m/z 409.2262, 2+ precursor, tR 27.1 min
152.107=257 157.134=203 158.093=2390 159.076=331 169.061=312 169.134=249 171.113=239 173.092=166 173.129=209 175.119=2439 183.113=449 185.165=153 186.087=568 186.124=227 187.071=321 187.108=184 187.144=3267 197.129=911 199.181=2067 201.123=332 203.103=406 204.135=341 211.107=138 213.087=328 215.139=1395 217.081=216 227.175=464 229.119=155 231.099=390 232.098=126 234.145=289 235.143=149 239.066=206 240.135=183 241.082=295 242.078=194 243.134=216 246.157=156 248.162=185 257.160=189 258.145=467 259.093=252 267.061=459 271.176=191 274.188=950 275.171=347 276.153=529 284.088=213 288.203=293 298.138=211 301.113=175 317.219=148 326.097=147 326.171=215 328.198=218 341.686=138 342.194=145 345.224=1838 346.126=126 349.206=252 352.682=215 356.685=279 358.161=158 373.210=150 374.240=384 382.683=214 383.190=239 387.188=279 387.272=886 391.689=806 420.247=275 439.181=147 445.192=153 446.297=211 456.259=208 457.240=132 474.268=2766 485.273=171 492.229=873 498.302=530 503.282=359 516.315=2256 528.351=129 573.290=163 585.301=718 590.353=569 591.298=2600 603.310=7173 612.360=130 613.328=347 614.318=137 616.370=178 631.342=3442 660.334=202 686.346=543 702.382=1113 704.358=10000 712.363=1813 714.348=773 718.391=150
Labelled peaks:
mz,ion
704.36,y6
603.31,y5
187.14,a2
474.27,y4
175.12,y1
158.09,y1-NH3
345.22,y3
215.14,b2
197.13,b2-H2O
585.30,y5-H2O
686.35,y6-H2O
203.10,internal-TE-CO
231.10,internal-TE
159.08,internal-EG-CO
213.09,internal-TE-H2O
187.07,internal-EG
169.06,internal-EG-H2O
241.08,internal-EE-H2O
288.20,y2
259.09,internal-EE
171.11,internal-GL
328.20,y3-NH3
352.68,y6 2+
326.17,b3-H2O
456.26,y4-H2O
271.18,y2-NH3
457.24,y4-NH3
Ranked matches:
#1 ITEEGLR (near certain)
Modified residues: none; Calculated mass: 816.4341 Da; Mass error: +4.5 ppm; Cleavages seen: 6 of 6; Source protein: PspA/IM30 family protein (aq_1345, O67361); Residues: 29-35; Neutral mass: 816.438 Da; Order not fixed by the main ion series: none
Further peaks fit a co-eluting peptide: NADELVR, charge 2, m/z 408.71; its peaks: b2 186.09, y2 274.19, b3 301.11, y3 387.27, y4 516.32, y5 631.34, y6 702.38

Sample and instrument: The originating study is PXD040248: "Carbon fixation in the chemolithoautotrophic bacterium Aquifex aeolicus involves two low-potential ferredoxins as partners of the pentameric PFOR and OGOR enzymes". Organism: Aquifex aeolicus. Experimental condition: strain: VF5; material: cells; medium: SME mineral medium with thiosulfate under H2/CO2; time: late exponential phase; extract: total protein extract (5% SDS), S-Trap digestion. Protein cleavage by trypsin. The mass spectrometer used was Q Exactive, with HCD as the fragmentation method.